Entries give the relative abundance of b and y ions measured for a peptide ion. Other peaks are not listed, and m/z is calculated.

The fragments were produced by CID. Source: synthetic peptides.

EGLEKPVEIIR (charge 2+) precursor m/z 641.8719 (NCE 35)
726.451:100% [y6] 577.351:28% [y10++] 854.546:16% [y7]
401.287:10% [y3] 427.777:7% [y7++] 548.840:6% [y9++]
983.588:6% [y8] 429.198:5% [b4] 882.457:5% [b8]
300.155:3% [b3] 288.203:3% [y2] 530.330:3% [y4]
1108.625:3% [b10] 557.293:2% [b5] 629.398:2% [y5]
492.298:2% [y8++] 995.541:1% [b9] 187.071:1% [b2]
363.729:1% [y6++] 498.274:1% [b9++] 753.414:1% [b7]
279.150:1% [b5++] 315.203:1% [y5++] 1153.694:1% [y10]
1096.672:1% [y9]

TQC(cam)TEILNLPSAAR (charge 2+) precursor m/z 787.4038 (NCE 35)
501.278:100% [y5] 1073.530:57% [b9] 728.405:40% [y7]
841.489:36% [y8] 614.362:27% [y6] 733.319:23% [b6]
954.573:19% [y9] 1344.694:16% [y12] 846.403:13% [b7]
1184.663:11% [y11] 960.445:10% [b8] 672.851:7% [y12++]
1083.616:7% [y10] 620.234:6% [b5] 1399.689:5% [b13]
404.225:3% [y4] 390.144:2% [b3] 1328.651:2% [b12]
491.192:2% [b4] 246.156:2% [y2] 736.880:2% [y13++]
230.114:1% [b2] 1257.614:1% [b11] 1170.582:1% [b10]
317.193:1% [y3] 542.311:1% [y10++] 364.706:1% [y7++]

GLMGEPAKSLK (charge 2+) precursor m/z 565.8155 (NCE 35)
480.763:100% [y9++] 643.414:94% [y6] 829.478:62% [y8]
960.518:22% [y9] 984.518:21% [b10] 415.243:12% [y8++]
537.305:11% [y10++] 772.456:11% [y7] 488.217:10% [b5]
347.229:9% [y3] 492.763:6% [b10++] 871.434:5% [b9]
322.211:4% [y6++] 302.153:4% [b3] 546.361:4% [y5]
359.175:3% [b4] 784.402:3% [b8] 656.307:3% [b7]
475.324:3% [y4] 171.113:2% [b2] 260.197:2% [y2]
585.270:1% [b6]

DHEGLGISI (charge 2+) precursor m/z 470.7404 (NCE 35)
722.347:100% [b7] 219.134:55% [y2] 809.379:28% [b8]
405.193:19% [b8++] 552.241:8% [b5] 220.082:5% [b4++]
439.157:4% [b4] 389.239:4% [y4] 609.263:4% [b6]
361.677:2% [b7++] 382.136:2% [b3] 332.218:2% [y3]
253.093:1% [b2] 688.388:1% [y7] 502.324:1% [y5]
559.345:1% [y6] 413.227:1% [y8++] 132.102:1% [y1]
305.135:1% [b6++] 825.446:1% [y8]

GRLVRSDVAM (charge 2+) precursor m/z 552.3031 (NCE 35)
392.725:100% [b7++] 477.778:16% [b9++] 442.259:10% [b8++]
890.476:9% [y8] 291.695:4% [b5++] 426.282:3% [b4]
221.095:3% [y2] 523.792:3% [y9++] 214.130:3% [b2]
777.392:3% [y7] 335.211:2% [b6++] 522.223:2% [y5]
678.324:2% [y6] 582.383:2% [b5] 327.214:1% [b3]
669.415:1% [b6] 435.191:1% [y4] 320.164:1% [y3]
954.548:1% [b9] 339.666:1% [y6++] 389.200:1% [y7++]
784.442:1% [b7] 883.511:1% [b8]

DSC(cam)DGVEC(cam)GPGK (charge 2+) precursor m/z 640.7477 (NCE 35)
539.718:100% [y10++] 518.239:70% [y5] 803.372:61% [y8]
647.282:57% [y6] 918.399:48% [y9] 358.208:35% [y4]
763.256:31% [b7] 478.124:20% [b4] 923.287:19% [b8]
301.187:19% [y3] 634.214:18% [b6] 746.350:18% [y7]
980.308:15% [b9] 583.234:13% [y11++] 363.097:11% [b3]
1078.429:8% [y10] 535.145:7% [b5] 1134.383:7% [b11]
204.134:2% [y2] 1077.361:2% [b10] 203.066:1% [b2]
402.189:1% [y8++] 459.703:1% [y9++] 324.145:1% [y6++]

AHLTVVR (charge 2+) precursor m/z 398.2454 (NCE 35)
587.388:100% [y5] 209.103:60% [b2] 474.303:40% [y4]
362.727:30% [y6++] 322.187:27% [b3] 373.256:5% [y3]
175.119:4% [y1] 621.372:3% [b6] 274.187:2% [y2]
423.235:2% [b4] 522.303:1% [b5] 311.190:1% [b6++]
294.197:1% [y5++] 237.655:1% [y4++] 724.446:1% [y6]
212.121:1% [b4++]

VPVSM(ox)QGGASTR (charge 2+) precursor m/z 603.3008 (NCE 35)
553.767:100% [y11++] 910.405:32% [y9] 1009.473:14% [y10]
548.279:13% [y6] 676.337:11% [y7] 823.373:8% [y8]
363.199:5% [y3] 197.128:5% [b2] 658.323:5% [b6]
296.197:5% [b3] 491.257:4% [y5] 505.240:4% [y10++]
530.264:4% [b5] 455.706:3% [y9++] 843.403:3% [b9]
434.236:3% [y4] 383.229:2% [b4] 1106.526:2% [y11]
412.190:2% [y8++] 276.167:2% [y2] 715.344:2% [b7]
930.435:1% [b10] 1031.483:1% [b11] 772.366:1% [b8]
175.119:1% [y1]

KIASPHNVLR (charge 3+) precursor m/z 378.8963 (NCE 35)
503.793:100% [y9++] 447.251:67% [y8++] 368.217:61% [y6++]
501.314:57% [y4] 317.687:27% [b6++] 411.733:25% [y7++]
319.690:19% [y5++] 387.271:11% [y3] 497.308:9% [b5]
288.203:9% [y2] 735.426:7% [y6] 175.119:6% [y1]
424.243:4% [b8++] 242.186:4% [b2] 638.373:4% [y5]
822.458:3% [y7] 157.115:2% [b3++] 400.255:2% [b4]
251.161:2% [y4++] 313.223:2% [b3] 249.158:1% [b5++]
634.367:1% [b6] 374.709:1% [b7++] 893.495:1% [y8]
194.139:1% [y3++] 847.478:1% [b8]

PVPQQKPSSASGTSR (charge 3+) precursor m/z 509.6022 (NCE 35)
197.128:100% [b2] 849.406:25% [y9] 425.207:16% [y9++]
553.283:15% [y11++] 489.254:11% [y10++] 420.220:10% [y4]
617.313:9% [y12++] 715.373:7% [y14++] 678.393:6% [b6]
550.298:6% [b5] 578.289:5% [y6] 554.293:4% [b11++]
422.240:3% [b4] 1105.560:3% [y11] 752.353:2% [y8]
363.199:2% [y3] 977.501:2% [y10] 475.259:2% [b9++]
339.700:1% [b6++] 262.151:1% [y2] 294.181:1% [b3]
582.804:1% [b12++] 175.119:1% [y1] 1107.579:1% [b11]
254.130:1% [y5++] 388.227:1% [b7++] 676.844:1% [b14++]
376.680:1% [y8++] 862.478:1% [b8] 633.328:1% [b13++]
949.510:1% [b9]

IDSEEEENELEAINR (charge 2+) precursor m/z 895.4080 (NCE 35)
473.283:100% [y4] 602.326:79% [y5] 1345.623:65% [y11]
715.410:53% [y6] 958.495:53% [y8] 1317.533:48% [b11]
1501.654:44% [b13] 1216.580:42% [y10] 1087.538:41% [y9]
289.162:33% [y2] 1075.406:31% [b9] 402.246:31% [y3]
1188.490:29% [b10] 1388.570:29% [b12] 832.321:27% [b7]
844.452:27% [y7] 781.352:20% [y13++] 445.193:16% [b4]
838.866:12% [y14++] 703.278:11% [b6] 946.364:8% [b8]
1615.697:7% [b14] 574.235:7% [b5] 1474.666:4% [y12]
673.315:4% [y11++] 316.150:2% [b3] 1561.698:2% [y13]
737.836:2% [y12++] 1676.725:1% [y14] 544.273:1% [y9++]
479.751:1% [y8++]

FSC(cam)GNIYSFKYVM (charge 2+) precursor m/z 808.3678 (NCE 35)
733.842:100% [b12++] 937.449:39% [y7] 774.385:33% [y6]
684.308:30% [b11++] 679.287:29% [b6] 540.285:25% [y4]
691.318:18% [y11++] 1367.609:18% [b11] 1204.546:17% [b10]
842.350:16% [b7] 687.353:13% [y5] 602.776:12% [b10++]
1076.451:11% [b9] 1050.533:9% [y8] 1221.597:8% [y10]
566.203:6% [b5] 929.382:4% [b8] 1466.677:4% [b12]
1164.576:4% [y9] 249.127:4% [y2] 412.190:4% [y3]
611.302:3% [y10++] 469.228:3% [y7++] 1381.628:3% [y11]
452.160:2% [b4] 235.108:2% [b2] 395.138:2% [b3]
1468.660:1% [y12] 582.792:1% [y9++] 387.696:1% [y6++]

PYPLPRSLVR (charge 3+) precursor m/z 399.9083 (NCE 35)
469.301:100% [y8++] 261.123:9% [b2] 550.832:7% [y9++]
364.232:1% [y6++] 420.774:1% [y7++] 175.119:1% [y1]
474.303:1% [y4] 358.176:1% [b3] 362.711:1% [b6++]
462.769:1% [b8++] 387.271:1% [y3] 274.187:1% [y2]
727.457:1% [y6] 137.597:1% [y2++] 568.313:1% [b5]
194.139:1% [y3++]